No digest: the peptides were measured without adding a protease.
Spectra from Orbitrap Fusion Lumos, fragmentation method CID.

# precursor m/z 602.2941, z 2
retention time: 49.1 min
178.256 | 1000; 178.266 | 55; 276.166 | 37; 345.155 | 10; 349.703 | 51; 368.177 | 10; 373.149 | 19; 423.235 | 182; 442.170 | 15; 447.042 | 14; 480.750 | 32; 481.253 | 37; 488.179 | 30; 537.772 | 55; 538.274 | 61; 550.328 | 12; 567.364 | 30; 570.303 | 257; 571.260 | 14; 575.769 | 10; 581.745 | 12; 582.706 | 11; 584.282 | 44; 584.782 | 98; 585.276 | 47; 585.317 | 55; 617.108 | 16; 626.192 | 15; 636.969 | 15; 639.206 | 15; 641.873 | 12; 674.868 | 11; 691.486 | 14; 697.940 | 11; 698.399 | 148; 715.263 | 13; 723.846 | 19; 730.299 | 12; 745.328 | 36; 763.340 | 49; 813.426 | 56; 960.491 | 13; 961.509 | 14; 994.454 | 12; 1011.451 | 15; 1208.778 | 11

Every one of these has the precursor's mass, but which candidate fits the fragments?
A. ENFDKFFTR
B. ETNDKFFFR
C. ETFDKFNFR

Select A (ENFDKFFTR). In terms of matched b and y ions, the counts are 9 for A, 1 for B and 1 for C.

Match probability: 0.99
Ion assignments: 570.303 y4 | 423.235 y3 | 698.399 y5 | 538.274 y8++ iso1 | 813.426 y6 | 537.772 y8++ | 349.703 y5++ | 763.340 b6-H2O | 481.253 y7++ iso1 | 276.166 y2 | 480.750 y7++ | 488.179 b4-H2O | 373.149 b3-H2O | 1011.451 b8-H2O | 960.491 y7